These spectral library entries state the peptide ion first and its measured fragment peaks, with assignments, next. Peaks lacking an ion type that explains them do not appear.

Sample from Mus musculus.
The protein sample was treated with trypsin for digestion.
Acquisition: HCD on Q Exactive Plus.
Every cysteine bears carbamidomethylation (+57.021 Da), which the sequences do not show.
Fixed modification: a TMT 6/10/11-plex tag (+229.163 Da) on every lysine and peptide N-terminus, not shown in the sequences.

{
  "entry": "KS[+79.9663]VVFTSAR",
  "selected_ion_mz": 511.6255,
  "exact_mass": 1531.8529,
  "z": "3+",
  "peaks": [[848.461, 8, "y8-H3PO4"], [779.441, 8, "y7"], [680.372, 9, "y6"], [595.368, 4, "b7-H3PO4²⁺"], [581.304, 8, "y5"], [478.966, 100, "precursor-H3PO4³⁺"], [476.784, 5, "b4²⁺"], [378.261, 10, "b3-H3PO4²⁺"], [377.718, 8, "b2²⁺"], [328.728, 25, "b2-H3PO4²⁺"], [294.218, 14, "b1²⁺"], [230.170, 39, "intact tag"], [175.119, 22, "y1"], [158.093, 8, "y1-NH3"], [120.081, 14, "immonium F"], [112.087, 7, "immonium R-NH3"]]
}
ID confidence: 0.99